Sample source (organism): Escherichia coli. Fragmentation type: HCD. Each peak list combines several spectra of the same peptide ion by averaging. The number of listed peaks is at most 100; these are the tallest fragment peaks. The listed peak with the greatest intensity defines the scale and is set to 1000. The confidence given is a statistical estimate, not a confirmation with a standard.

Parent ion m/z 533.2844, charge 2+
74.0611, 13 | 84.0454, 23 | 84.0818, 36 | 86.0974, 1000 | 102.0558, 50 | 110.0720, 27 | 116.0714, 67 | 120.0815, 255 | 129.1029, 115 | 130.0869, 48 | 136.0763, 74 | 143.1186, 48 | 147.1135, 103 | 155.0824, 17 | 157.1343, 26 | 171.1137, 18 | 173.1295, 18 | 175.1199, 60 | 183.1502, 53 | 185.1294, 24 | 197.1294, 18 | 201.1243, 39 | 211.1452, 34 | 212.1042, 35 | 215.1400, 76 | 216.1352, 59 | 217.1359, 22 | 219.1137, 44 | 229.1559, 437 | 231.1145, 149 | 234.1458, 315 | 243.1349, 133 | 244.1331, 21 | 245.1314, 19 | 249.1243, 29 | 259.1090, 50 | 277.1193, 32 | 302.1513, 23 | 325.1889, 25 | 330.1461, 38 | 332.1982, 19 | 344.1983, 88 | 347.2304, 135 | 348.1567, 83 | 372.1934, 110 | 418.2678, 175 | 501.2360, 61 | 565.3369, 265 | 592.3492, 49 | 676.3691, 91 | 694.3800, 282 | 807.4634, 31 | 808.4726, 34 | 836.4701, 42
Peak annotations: 84.0454 a1 | 84.0818 imm. K-NH3 | 86.0974 imm. L/I | 102.0558 imm. E | 120.0815 imm. F | 129.1029 y1-H2O | 130.0869 y1-NH3 | 147.1135 y1 | 157.1343 AL-CO internal | 185.1294 AL internal | 201.1243 y4-NH3^2 | 215.1400 IE-CO internal | 216.1352 y2-H2O | 217.1359 y2-H2O iso1 | 219.1137 FA internal | 231.1145 a2 | 234.1458 y2 | 243.1349 IE internal | 249.1243 EF-CO internal | 259.1090 b2 | 277.1193 EF internal | 330.1461 EFA-H2O internal | 332.1982 FAL internal | 344.1983 a3 | 347.2304 y3 | 348.1567 EFA internal | 372.1934 b3 | 418.2678 y4 | 501.2360 b4 | 565.3369 y5 | 676.3691 y6-H2O | 694.3800 y6 | 807.4634 y7
Best hit: Q(pyro)FIEFALSK [99%]
Modifications: cyclisation to pyroglutamate on Q1 | Elemental formula: C52H76N10O14 | Cleavages seen: 7 of 8 | Order not fixed by the main ion series: Q1-F2